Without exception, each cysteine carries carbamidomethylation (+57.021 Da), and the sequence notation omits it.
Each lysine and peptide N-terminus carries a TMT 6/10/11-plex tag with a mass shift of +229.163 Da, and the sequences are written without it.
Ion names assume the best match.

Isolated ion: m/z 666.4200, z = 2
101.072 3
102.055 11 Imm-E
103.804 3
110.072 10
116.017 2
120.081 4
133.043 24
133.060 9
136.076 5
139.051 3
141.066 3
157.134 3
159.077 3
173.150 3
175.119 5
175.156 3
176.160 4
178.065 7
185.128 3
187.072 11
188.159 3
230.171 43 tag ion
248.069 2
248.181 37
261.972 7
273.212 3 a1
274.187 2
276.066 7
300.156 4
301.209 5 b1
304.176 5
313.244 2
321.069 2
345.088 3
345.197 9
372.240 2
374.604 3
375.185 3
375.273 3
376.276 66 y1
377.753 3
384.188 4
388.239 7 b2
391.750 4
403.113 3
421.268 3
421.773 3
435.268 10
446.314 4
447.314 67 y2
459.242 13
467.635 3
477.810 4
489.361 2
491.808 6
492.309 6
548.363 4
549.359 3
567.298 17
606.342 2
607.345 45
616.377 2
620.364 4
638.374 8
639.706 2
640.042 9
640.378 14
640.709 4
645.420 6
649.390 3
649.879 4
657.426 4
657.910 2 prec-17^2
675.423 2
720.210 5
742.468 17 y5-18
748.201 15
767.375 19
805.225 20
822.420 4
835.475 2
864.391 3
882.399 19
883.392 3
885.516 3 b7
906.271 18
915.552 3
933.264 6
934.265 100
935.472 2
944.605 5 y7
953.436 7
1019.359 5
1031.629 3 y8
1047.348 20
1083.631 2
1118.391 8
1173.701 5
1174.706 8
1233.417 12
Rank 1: ASIAALEAK - low or ASPSSLLAK - very low
More than one sequence is compatible with the scan.

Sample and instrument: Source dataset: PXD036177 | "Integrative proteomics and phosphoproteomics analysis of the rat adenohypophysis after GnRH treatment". organism=Rattus norvegicus. Sample details: material: adenohypophysis; multiplexed conditions: negative control and GnRH (gonadorelin) treated. Cleaved with trypsin. Instrument: Q Exactive HF (fragmentation by HCD).